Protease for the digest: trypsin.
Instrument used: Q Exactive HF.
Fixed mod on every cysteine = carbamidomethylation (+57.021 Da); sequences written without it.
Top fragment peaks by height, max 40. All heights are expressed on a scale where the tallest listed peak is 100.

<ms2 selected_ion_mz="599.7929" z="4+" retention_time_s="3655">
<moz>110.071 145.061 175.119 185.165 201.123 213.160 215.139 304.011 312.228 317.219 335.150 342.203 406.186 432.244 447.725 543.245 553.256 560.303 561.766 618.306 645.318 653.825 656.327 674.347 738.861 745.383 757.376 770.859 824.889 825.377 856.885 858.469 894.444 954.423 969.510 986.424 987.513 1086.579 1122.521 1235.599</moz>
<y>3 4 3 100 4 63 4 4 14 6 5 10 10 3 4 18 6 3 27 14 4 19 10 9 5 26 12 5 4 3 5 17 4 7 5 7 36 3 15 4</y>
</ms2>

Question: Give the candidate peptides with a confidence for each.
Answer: VIVISGDGDSM[Oxidation]AIGGNHTIHACR [99%]

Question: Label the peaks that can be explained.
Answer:
  175.119 y1
  335.150 y2
  406.186 y3
  543.245 y4
  656.327 y5
  757.376 y6
  894.444 y7
  447.725 y7++
  1122.521 y10
  561.766 y10++
  1235.599 y11
  618.306 y11++
  653.825 y12++
  770.859 y14++
  856.885 y16++
  986.424 y19++
  213.160 b2
  312.228 b3
  553.256 y10-NH3++
  645.318 y12-NH3++
  738.861 y14-CH4SO++
  824.889 y16-CH4SO++
  954.423 y19-CH4SO++
  185.165 a2
  145.061 internal SG
  201.123 internal IS
  215.139 internal TI
  110.071 immonium H